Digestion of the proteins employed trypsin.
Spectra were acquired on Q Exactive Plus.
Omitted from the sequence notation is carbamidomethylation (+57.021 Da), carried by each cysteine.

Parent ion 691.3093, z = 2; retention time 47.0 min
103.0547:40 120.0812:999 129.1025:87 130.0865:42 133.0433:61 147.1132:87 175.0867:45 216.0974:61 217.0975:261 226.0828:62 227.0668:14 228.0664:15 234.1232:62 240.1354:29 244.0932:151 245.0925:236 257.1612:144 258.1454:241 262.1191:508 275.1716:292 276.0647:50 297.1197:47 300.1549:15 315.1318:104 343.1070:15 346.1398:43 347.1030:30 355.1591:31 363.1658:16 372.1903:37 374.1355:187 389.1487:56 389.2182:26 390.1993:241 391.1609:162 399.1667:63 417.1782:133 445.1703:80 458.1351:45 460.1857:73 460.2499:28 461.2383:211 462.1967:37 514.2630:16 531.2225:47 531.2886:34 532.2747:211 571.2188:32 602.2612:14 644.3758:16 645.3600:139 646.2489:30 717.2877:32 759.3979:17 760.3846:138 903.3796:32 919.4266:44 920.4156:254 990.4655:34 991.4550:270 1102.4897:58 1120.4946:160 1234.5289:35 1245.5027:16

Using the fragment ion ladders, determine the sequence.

The precursor, m/z 691.3093 with charge state 2+, has neutral mass 1380.604 Da.

Reading from the C-terminal end, the y series starts at water plus a proton (19.018):
y1 147.1132: +128.0954 = K
y2 275.1716: +128.0584 = Q
y3 390.1993: +115.0277 = possibly D
y4 461.2383: +71.0390 = A
y5 532.2747: +71.0364 = A
y6 645.3600: +113.0853 = L/I
y7 760.3846: +115.0246 = D
y8 920.4156: +160.0310 = C(+57.02)
y9 991.4550: +71.0394 = A
y10 1120.4946: +129.0396 = E
y11 1234.5289: +114.0343 = N
MH+ minus the last y ion: 147.08 = F

b series (read from the N-terminus; start 1.007, a proton):
b2 262.1191: +261.1118 = a gap consistent with F + N
b3 391.1609: +129.0418 = E
b4 462.1967: +71.0358 = A

Result: FNEACDLAA(115.0277 Da)QK, incomplete where a mass is shown. Any L could be I.

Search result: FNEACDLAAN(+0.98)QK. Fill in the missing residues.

115.0277 = N(+0.98) (calculated 115.027)
The whole peptide comes to 1380.598 Da, against 1380.604 measured.

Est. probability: 0.98
Fragment ions: F immonium 120.0812; y1-H2O 129.1025; y1-NH3 130.0865; C(cam) immonium 133.0433; y1 147.1132; internal-NE-CO 216.0974; internal-NE-H2O 226.0828; a2 234.1232; internal-NE 244.0932; b2-NH3 245.0925; y2-H2O 257.1612; y2-NH3 258.1454; b2 262.1191; y2 275.1716; internal-CD 276.0647; internal-NEA-H2O 297.1197; internal-DLA 300.1549; internal-NEA 315.1318; internal-ACD 347.1030; a3 363.1658; y3-H2O 372.1903; b3-NH3 374.1355; internal-CDL 389.1487; y3 390.1993; b3 391.1609; b4-NH3 445.1703; internal-ACDL 460.1857; y4 461.2383; b4 462.1967; y5 532.2747; y6 645.3600; y7 760.3846; y8 920.4156; y9 991.4550; y10-H2O 1102.4897; y10 1120.4946; y11 1234.5289